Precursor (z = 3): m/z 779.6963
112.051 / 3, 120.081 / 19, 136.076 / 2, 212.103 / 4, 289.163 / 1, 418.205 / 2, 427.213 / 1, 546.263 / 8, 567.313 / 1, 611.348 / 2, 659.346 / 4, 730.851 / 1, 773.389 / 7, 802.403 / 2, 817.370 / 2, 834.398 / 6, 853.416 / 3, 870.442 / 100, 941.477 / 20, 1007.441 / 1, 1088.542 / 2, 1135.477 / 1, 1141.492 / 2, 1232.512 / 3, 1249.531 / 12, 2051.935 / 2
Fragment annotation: 120.08: imm. F, 136.08: imm. Y, 212.10: internal-PN, 289.16: y2+, 418.21: y3+, 427.21: y7-NH3++, 546.26: y4+, 659.35: y5+, 773.39: y6+, 817.37: b8-NH3+, 834.40: b8+, 853.42: y7-NH3+, 870.44: y7+, 941.48: y8+, 1088.54: y9+, 1135.48: b11+, 1232.51: b13-NH3+, 1249.53: b13+
ID: YGIDATNVGDEGGFAPNIQENR (0.90)
Modified residues: none; Formula: C99H149N29O37; Calculated mass: 2336.0669 Da; Mass error: +0.1 ppm; Explained intensity: 94%; Bond coverage: 10 of 21

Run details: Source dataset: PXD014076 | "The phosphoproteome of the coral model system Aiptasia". The sample was sourced from Exaiptasia diaphana. Sample details: material: whole anemones; extract: TiO2 phosphopeptide enrichment after high pH fractionation. Cleaved with trypsin. The software merged each recognised isotope cluster into one peak at charge 1.